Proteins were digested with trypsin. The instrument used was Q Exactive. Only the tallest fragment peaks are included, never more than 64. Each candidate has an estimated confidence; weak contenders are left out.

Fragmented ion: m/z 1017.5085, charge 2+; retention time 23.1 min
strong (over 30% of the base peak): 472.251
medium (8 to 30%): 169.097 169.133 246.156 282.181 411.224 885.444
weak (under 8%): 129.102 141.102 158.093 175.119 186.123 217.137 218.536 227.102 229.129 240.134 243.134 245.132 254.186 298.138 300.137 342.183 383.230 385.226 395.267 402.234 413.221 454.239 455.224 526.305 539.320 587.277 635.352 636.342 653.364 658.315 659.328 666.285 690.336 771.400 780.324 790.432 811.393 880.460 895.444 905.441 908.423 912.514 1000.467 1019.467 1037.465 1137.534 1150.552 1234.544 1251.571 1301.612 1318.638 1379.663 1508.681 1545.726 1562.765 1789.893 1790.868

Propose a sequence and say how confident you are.
1. LMPALEKNHDNLADPEAR 0.99

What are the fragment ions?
{"175.12": "y1 +R", "246.16": "y2 +A", "472.25": "y4 +PE", "587.28": "y5 +D", "658.32": "y6 +A", "771.40": "y7 +L", "885.44": "y8 +N", "1000.47": "y9 +D", "1137.53": "y10 +H", "1251.57": "y11 +N", "1379.66": "y12 +K", "690.34": "y12^2", "811.39": "y14^2 +LE", "1789.89": "y16 +PA", "895.44": "y16^2", "245.13": "b2 +LM", "342.18": "b3 +P", "413.22": "b4 +A", "526.31": "b5 +L", "1562.77": "b14", "158.09": "y1-17", "229.13": "y2-17", "454.24": "y4-18", "455.22": "y4-17", "1234.54": "y11-17", "880.46": "b8-17", "1545.73": "b14-17", "217.14": "a2", "385.23": "a4", "141.10": "int(PA-28)", "169.10": "int(PA)", "227.10": "int(PE)", "243.13": "int(LE)", "282.18": "int(PAL)", "298.14": "int(PEA)", "300.14": "int(MPA)", "411.22": "int(PALE)", "539.32": "int(PALEK)", "653.36": "int(PALEKN)"}